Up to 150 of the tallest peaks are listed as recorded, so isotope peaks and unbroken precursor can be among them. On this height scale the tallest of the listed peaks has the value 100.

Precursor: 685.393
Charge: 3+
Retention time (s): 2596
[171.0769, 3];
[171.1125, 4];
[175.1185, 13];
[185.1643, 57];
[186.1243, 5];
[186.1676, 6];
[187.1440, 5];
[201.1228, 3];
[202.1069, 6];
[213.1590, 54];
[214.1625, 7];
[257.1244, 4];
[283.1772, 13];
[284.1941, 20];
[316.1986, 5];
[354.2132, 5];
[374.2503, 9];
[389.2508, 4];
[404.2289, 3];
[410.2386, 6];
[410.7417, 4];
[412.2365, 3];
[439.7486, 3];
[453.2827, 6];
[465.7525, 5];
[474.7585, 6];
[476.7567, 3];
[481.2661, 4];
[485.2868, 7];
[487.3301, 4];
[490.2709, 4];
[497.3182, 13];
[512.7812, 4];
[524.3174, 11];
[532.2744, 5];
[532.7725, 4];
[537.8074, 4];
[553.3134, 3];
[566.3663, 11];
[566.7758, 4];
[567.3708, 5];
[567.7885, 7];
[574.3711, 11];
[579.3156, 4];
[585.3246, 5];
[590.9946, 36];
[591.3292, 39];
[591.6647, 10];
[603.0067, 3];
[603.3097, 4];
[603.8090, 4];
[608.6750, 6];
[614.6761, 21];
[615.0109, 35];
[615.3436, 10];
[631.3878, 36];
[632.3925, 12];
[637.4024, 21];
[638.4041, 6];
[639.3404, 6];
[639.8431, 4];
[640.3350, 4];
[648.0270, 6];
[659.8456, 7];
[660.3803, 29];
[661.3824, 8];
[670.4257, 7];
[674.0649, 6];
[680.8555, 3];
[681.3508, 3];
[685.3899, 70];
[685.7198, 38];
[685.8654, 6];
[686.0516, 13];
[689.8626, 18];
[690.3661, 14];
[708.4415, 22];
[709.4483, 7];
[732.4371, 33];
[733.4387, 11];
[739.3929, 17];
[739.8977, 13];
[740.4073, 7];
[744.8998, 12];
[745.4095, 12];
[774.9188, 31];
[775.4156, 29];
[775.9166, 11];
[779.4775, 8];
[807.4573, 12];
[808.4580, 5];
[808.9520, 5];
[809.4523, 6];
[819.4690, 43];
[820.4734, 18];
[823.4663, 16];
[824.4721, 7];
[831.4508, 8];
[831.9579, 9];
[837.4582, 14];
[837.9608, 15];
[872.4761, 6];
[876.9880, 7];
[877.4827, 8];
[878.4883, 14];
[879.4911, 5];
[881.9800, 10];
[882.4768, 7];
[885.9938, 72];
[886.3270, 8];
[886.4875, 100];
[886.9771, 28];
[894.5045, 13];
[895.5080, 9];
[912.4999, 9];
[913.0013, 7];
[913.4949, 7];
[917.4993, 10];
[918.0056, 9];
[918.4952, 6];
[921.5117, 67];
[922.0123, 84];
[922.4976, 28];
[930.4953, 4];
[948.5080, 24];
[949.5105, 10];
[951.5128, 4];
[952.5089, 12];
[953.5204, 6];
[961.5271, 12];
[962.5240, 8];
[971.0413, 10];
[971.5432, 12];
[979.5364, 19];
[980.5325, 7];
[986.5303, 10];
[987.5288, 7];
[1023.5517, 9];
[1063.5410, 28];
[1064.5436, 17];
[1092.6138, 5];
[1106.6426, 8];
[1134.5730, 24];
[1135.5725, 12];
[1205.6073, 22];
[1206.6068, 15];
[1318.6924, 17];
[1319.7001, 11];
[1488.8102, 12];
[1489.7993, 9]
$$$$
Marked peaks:
  175.1185 y1 +R
  374.2503 y3 +AK
  487.3301 y4 +I
  574.3711 y5 +S
  631.3878 y6 +G
  316.1986 y6++
  732.4371 y7 +T
  819.4690 y8 +S
  410.2386 y8++
  948.5080 y9 +E
  474.7585 y9++
  1063.5410 y10 +D
  532.2744 y10++
  1134.5730 y11 +A
  567.7885 y11++
  1205.6073 y12 +A
  603.3097 y12++
  1318.6924 y13 +L
  659.8456 y13++
  1488.8102 y15 +GI
  744.8998 y15++
  837.4582 y17++ +GK
  885.9938 y18++ +P
  590.9946 y18+++
  921.5117 y19++ +A
  614.6761 y19+++
  971.0413 y20++ +V
  213.1590 b2 +IV
  284.1941 b3 +A
  566.3663 b6 +PGK
  1106.6426 b12
  930.4953 y9-H2O
  465.7525 y9-H2O++
  876.9880 y18-H2O++
  912.4999 y19-H2O++
  831.9579 b18-H2O++
  185.1643 a2
  685.3899 precursor+++
  171.1125 VA internal
  186.1243 GK internal
  201.1228 SI internal
  283.1772 PGK internal
  354.2132 APGK internal
  453.2827 PGKGI internal
  186.1676 a2 13C
  214.1625 b2 13C
  410.7417 y8++ 13C
  532.7725 y10++ 13C
  567.3708 b6 13C
  591.3292 y18+++ 13C
  591.6647 y18+++ 13C2
  603.8090 y12++ 13C
  615.0109 y19+++ 13C
  615.3436 y19+++ 13C2
  632.3925 y6 13C
  685.7198 precursor+++ 13C
  686.0516 precursor+++ 13C2
  733.4387 y7 13C
  820.4734 y8 13C
  837.9608 y17++ 13C
  877.4827 y18-H2O++ 13C
  886.4875 y18++ 13C
  913.0013 y19-H2O++ 13C
  913.4949 y19-H2O++ 13C2
  922.0123 y19++ 13C
  949.5105 y9 13C
  971.5432 y20++ 13C
  1064.5436 y10 13C
  1135.5725 y11 13C
  1206.6068 y12 13C
  1319.7001 y13 13C
Match: IVAPGKGILAADESTGSIAKR
Certainty: very strong, 99%
Modifications: none; Molecular formula: C89H156N26O29; Precursor neutral mass: 2053.157 Da; Residues whose order the peaks leave open: G5-K6, G7-I8, A19-K20

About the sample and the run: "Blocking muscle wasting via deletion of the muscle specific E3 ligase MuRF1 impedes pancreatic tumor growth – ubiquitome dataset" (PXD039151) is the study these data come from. The sample analysed here came from Mus musculus. Peptides were produced with trypsin as the protease. MS2 spectra: HCD, acquired on Orbitrap Fusion Lumos.